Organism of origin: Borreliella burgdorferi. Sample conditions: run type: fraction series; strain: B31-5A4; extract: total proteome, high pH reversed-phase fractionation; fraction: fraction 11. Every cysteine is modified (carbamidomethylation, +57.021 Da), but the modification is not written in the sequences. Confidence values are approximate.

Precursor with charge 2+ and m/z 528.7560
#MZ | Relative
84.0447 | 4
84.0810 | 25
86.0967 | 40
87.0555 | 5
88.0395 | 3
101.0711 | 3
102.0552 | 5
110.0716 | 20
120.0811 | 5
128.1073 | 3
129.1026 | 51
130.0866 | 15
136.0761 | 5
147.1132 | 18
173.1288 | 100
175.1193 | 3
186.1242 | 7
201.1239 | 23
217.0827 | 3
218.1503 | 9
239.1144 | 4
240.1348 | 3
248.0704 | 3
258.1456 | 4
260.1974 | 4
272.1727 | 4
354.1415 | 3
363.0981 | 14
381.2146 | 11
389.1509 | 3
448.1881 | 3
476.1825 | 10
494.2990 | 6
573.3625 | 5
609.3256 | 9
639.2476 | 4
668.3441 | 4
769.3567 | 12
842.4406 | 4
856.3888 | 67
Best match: SLSCDLYAK [0.99]
Modifications: only the fixed ones | Elemental formula: C45H73N11O16S | Calculated mass: 1055.4957 Da | Intensity explained: 82% | Bonds covered: 7 of 8 | Observed mass: 1055.497 Da
Peak identities: {"K-NH3 immonium": 84.0810, "L/I immonium": 86.0967, "D immonium": 88.0395, "y1-H2O": 129.1026, "y1-NH3": 130.0866, "Y immonium": 136.0761, "y1": 147.1132, "a2": 173.1288, "b2": 201.1239, "y2": 218.1503, "int. SC": 248.0704, "int. SCD": 363.0981, "y3": 381.2146, "int. CDL": 389.1509, "b4": 448.1881, "int. LSCD": 476.1825, "y4": 494.2990, "y5": 609.3256, "y6": 769.3567, "y7": 856.3888}